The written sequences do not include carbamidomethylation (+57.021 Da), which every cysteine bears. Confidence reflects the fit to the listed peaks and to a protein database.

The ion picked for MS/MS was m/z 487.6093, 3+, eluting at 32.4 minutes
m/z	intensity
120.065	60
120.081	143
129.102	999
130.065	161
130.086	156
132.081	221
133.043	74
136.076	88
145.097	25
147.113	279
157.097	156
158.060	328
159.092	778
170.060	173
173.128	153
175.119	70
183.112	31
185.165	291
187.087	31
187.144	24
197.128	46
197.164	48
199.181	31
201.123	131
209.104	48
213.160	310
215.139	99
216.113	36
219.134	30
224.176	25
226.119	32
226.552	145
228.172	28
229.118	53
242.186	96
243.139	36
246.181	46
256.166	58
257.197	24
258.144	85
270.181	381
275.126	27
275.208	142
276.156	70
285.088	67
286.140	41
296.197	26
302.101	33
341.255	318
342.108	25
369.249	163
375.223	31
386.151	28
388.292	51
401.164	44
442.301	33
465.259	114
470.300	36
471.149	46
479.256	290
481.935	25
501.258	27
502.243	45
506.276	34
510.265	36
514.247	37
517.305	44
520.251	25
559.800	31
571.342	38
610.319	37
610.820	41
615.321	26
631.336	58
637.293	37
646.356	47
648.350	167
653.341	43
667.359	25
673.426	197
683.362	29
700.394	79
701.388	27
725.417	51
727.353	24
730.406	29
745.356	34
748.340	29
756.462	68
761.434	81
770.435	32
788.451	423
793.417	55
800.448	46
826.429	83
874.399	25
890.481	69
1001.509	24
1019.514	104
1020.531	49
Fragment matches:
y1 147.113
y2 246.181
y5 648.350
y6 761.434
y7 890.481
y8 1019.514
y8^2 510.265
y9^2 559.800
y10^2 610.319
b2 242.186
b4 442.301
b5 571.342
b6 700.394
y1-H2O 129.102
y1-NH3 130.086
y2-H2O 228.172
y8-H2O 1001.509
y8-H2O^2 501.258
b2-H2O 224.176
b6-NH3 683.362
precursor-NH3^3 481.935
imm C(cam) 133.043
y10^2 M+1 610.820
Sequences that fit:
* KLTVEELCNKVK, probability 0.90
Formula: C63H113N17O20S; Theoretical neutral mass: 1459.8069 Da; Error: -0.5 ppm; Share of listed intensity explained: 25%; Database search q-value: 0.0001; Precursor neutral mass: 1459.806 Da

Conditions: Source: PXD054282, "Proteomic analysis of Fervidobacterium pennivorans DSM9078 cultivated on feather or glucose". Species of origin: Fervidobacterium pennivorans DSM 9078. Experimental condition: strain: DSM 9078; genome: CP003260. Proteolytic enzyme: trypsin. Instrument used: Orbitrap Exploris 480.